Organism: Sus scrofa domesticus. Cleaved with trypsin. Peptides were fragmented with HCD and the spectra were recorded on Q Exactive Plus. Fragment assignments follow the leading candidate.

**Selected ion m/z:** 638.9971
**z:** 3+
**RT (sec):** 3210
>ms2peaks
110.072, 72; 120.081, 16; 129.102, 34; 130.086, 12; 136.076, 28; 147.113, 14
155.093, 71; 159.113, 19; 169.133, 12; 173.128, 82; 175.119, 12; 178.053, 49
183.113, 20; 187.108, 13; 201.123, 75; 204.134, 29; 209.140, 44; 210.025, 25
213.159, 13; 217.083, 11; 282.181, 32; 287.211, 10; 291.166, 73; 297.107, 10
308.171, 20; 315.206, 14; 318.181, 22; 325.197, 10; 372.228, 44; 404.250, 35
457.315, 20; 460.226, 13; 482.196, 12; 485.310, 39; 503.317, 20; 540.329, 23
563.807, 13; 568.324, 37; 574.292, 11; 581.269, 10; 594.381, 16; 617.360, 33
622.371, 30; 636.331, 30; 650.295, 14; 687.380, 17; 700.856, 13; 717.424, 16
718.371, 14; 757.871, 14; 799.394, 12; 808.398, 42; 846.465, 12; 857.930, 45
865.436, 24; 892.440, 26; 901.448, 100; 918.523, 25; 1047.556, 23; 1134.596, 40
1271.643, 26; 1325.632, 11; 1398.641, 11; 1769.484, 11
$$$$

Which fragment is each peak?
147.113	y1 +K
204.134	y2 +G
291.166	y3 +S
404.250	y4 +L
503.317	y5 +V
617.360	y6 +N
918.523	y9 +STL
1047.556	y10 +E
1134.596	y11 +S
1271.643	y12 +H
636.331	y12^2
700.856	y13^2 +E
757.871	y14^2 +N
808.398	y15^2 +T
857.930	y16^2 +V
901.448	y17^2 +S
201.123	b2 +IS
129.102	y1-H2O
130.086	y1-NH3
187.108	y2-NH3
485.310	y5-H2O
799.394	y15-H2O^2
892.440	y17-H2O^2
183.113	b2-H2O
282.181	b3-H2O
173.128	a2
213.159	VL internal
217.083	SE internal
482.196	TNEH internal
110.072	immonium H

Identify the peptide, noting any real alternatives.
ISVTNEHSESTLNVLSGK (99%)

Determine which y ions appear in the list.
y1, y2, y3, y4, y5, y6, y9, y10, y11, y12, y13, y14, y15, y16 and y17.

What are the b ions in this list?
b2.

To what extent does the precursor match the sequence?
The calculated value is m/z 638.9971, and the resulting error is 0.0 ppm.

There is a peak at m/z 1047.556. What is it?
That's y10 at m/z 1047.556, in other words the last 10 residues (ESTLNVLSGK), charge 1+.